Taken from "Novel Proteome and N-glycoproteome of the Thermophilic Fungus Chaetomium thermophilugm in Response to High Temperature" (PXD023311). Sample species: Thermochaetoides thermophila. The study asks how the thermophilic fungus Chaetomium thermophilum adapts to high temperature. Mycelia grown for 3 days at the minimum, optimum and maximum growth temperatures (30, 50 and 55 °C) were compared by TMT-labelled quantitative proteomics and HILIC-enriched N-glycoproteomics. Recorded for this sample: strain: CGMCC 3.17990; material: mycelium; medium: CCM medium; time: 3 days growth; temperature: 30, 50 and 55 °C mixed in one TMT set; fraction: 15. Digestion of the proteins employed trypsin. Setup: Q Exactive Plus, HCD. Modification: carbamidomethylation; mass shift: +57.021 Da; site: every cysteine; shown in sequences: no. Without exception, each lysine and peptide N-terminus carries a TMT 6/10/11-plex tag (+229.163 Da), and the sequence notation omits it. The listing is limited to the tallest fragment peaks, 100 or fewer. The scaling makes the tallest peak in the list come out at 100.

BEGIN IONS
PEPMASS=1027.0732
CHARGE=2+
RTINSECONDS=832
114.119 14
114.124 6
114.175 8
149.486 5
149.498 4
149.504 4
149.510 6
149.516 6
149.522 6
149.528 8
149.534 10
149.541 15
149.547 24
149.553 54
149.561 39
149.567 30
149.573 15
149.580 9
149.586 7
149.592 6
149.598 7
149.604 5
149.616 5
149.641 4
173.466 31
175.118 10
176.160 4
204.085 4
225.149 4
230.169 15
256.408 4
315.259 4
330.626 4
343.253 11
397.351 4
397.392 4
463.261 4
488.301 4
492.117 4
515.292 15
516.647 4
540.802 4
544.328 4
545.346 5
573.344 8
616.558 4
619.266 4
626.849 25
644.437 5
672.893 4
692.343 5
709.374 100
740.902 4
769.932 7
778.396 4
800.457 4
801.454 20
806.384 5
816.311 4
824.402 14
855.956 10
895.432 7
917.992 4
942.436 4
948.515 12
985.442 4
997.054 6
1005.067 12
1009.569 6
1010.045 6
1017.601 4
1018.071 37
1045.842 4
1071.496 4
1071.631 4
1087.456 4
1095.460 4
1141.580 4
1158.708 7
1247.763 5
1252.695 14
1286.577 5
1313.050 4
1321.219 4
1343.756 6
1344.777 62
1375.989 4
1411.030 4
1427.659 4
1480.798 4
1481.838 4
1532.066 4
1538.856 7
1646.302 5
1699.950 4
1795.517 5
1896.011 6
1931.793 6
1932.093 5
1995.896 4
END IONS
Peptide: ITELDKAN(+0.98)GHPAATR (99%)
Mods: deamidation on N8
Formula: C83[13C]8H151N23[15N]2O28
Backbone bonds with an ion: 8 of 14
Precursor neutral mass: 2052.132 Da
Annotated peaks: 175.118 y1, 230.169 intact tag, 315.259 a1, 343.253 b1, 515.292 y5, 544.328 internal DKA, 545.346 a3, 573.344 b3, 626.849 y10^2, 672.893 b8^2, 692.343 y7-17, 709.374 y7, 740.902 y12^2, 769.932 b10^2, 801.454 b5, 806.384 y8-18, 824.402 y8, 855.956 y14^2, 895.432 y9, 1018.071 parent-18^2, 1158.708 b6, 1252.695 y10, 1344.777 b8, 1480.798 y12, 1538.856 b10